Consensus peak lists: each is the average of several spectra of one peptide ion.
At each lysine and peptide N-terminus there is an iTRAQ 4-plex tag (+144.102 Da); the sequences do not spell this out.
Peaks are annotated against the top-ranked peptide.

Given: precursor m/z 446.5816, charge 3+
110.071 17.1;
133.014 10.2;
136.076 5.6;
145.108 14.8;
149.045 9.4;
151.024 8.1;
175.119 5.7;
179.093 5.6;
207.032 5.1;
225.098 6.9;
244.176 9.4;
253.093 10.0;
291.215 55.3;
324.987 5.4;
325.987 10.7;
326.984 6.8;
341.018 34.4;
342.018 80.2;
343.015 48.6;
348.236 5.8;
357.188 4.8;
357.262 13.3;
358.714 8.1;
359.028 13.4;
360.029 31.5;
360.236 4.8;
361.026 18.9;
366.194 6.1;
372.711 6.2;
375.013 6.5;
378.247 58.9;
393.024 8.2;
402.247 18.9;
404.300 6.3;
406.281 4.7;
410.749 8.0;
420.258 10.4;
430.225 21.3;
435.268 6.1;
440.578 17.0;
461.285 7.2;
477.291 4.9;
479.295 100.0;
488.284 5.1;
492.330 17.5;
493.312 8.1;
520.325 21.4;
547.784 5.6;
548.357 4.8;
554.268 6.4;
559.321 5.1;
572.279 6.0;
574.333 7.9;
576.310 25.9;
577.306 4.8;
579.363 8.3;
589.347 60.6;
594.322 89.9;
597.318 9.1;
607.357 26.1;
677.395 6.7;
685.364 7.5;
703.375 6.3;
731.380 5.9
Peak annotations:
y1 +K: 291.215
y2 +S: 378.247
y3 +T: 479.295
y4 +D: 594.322
y5 +H: 731.380
y5(2+): 366.194
y8(2+) +LYS: 547.784
b1 +V: 244.176
b2 +L: 357.262
b3 +Y: 520.325
b4 +S: 607.357
b5(2+) +H: 372.711
b6(2+) +D: 430.225
y2-18: 360.236
y3-18: 461.285
y4-18: 576.310
y5-18(2+): 357.188
b4-18: 589.347
a3: 492.330
a4: 579.363
parent-18(3+): 440.578
internal SH: 225.098
internal HD: 253.093
Imm-H: 110.071
Imm-Y: 136.076
cleaved tag: 145.108
y4-18 13C: 577.306
Proposed sequence: VLYSHDTSK
Probability correct: 99%
Matched intensity: 58%; Bonds covered: 8 of 8

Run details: The sample was obtained from Plasmodium falciparum. Fragmentation was done with HCD.